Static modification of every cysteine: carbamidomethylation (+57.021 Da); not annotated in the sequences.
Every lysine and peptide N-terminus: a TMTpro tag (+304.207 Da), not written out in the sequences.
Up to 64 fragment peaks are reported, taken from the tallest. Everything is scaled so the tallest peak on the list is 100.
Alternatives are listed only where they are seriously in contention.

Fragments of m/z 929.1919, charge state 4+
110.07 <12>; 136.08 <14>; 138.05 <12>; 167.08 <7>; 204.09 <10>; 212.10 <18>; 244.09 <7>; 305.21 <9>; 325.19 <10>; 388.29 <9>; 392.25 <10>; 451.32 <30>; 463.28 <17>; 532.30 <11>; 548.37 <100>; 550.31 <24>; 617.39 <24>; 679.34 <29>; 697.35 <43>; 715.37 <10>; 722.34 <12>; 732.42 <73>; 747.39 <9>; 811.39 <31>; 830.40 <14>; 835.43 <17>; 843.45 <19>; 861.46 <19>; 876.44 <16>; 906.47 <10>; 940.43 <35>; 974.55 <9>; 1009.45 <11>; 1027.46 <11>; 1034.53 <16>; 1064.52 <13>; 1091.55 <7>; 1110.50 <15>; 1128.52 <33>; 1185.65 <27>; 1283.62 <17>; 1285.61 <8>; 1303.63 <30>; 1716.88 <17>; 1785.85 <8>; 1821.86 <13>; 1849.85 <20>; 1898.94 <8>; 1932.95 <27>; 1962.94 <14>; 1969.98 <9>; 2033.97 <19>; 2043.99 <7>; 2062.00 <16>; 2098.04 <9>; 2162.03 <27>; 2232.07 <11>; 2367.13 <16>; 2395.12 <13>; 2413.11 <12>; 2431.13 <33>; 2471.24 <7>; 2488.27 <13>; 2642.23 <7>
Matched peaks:
- 451.32: y1 +K
- 548.37: y2 +P
- 715.37: y3 +S(ph)
- 830.40: y4 +D
- 1283.62: y8
- 392.25: b1 +S
- 463.28: b2 +A
- 550.31: b3 +S
- 697.35: b4 +M(ox)
- 811.39: b5 +N
- 940.43: b6 +E
- 1027.46: b7 +S
- 1128.52: b8 +T
- 1849.85: b15
- 1962.94: b16 +I
- 2033.97: b17 +A
- 2162.03: b18 +Q
- 2431.13: b21 +GPD
- 2642.23: b23 +PN
- 617.39: y3-H3PO4
- 732.42: y4-H3PO4
- 861.46: y5-H3PO4
- 974.55: y6-H3PO4
- 1185.65: y8-H3PO4
- 2488.27: y21-H3PO4
- 532.30: b3-H2O
- 679.34: b4-H2O
- 747.39: b5-CH4SO
- 876.44: b6-CH4SO
- 1009.45: b7-H2O
- 1064.52: b8-CH4SO
- 1110.50: b8-H2O
- 1785.85: b15-CH4SO
- 1898.94: b16-CH4SO
- 1969.98: b17-CH4SO
- 2098.04: b18-CH4SO
- 2367.13: b21-CH4SO
- 2413.11: b21-H2O
- 1821.86: a15
- 212.10: int(PN)
- 244.09: int(NE)
- 325.19: int(PNL)
- 110.07: immonium H
- 305.21: intact tag
Candidates:
1. SASM(ox)NESTPTGITDHIAQGPDPNLEDS(ph)PK (99%)
Mods: oxidation on M4 and phosphorylation on S27 | Molecular formula: C140[13C]14H248N37[15N]4O60PS | Calculated mass: 3712.7425 Da | Precursor mass error: -1.1 ppm | Explained intensity: 77% | Cleavages seen: 18 of 28 | Neutral mass: 3712.738 Da | Peptide ends: one end was not made by the enzyme | Stretches of unproven order: P9-H15, G19-D21, P22-N23, L24-E25

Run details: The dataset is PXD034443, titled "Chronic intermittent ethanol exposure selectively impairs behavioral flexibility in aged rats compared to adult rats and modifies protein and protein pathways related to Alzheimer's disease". Sample source (organism): Rattus norvegicus. Sample conditions: material: hippocampus; time: aged (70 weeks old at start); extract: phosphopeptide enrichment; tmt mix: ethanol gavage and water gavage rats; fraction: 4. The peptides come from proteins digested with trypsin. Instrument: Q Exactive HF.